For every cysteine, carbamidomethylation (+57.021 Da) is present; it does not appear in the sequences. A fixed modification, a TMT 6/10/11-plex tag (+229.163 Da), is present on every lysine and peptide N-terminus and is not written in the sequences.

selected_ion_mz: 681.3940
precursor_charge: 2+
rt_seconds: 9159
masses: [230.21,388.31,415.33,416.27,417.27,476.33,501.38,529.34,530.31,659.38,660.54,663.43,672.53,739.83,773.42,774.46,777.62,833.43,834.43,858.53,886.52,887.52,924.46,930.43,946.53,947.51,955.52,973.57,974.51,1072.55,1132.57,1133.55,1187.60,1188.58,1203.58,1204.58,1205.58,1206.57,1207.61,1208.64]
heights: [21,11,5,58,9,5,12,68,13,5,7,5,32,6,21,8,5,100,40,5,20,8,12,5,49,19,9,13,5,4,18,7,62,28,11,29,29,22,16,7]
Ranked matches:
1. WLPFLSVDR, probability 0.99
Mods: only the fixed ones
Chemical formula: C63[13C]4H101N14[15N]O15
Explained intensity: 74%
Cleavages seen: 7 of 8
Taxon: Homo sapiens
Observed mass: 1360.773 Da
Assigned peaks: {"833.43": "y7", "529.34": "b2", "1187.60": "b8", "416.27": "b1", "946.53": "y8", "834.43": "y7 13C", "672.53": "prec-18^2", "1188.58": "b8 13C", "773.42": "b4", "886.52": "b5", "947.51": "y8 13C", "973.57": "b6", "530.31": "b2 13C", "501.38": "a2", "388.31": "a1", "417.27": "b1 13C", "955.52": "b6-18", "887.52": "b5 13C", "774.46": "b4 13C", "858.53": "a5", "974.51": "b6 13C", "476.33": "y4", "1072.55": "b7"}

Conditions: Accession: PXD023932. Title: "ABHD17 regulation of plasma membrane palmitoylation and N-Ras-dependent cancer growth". Origin (species): Homo sapiens. Recorded for this sample: strain: OCI-AML3; material: cells. Digestion enzyme: trypsin. Fragmentation = CID. Fragment tolerance: 0.5 m/z.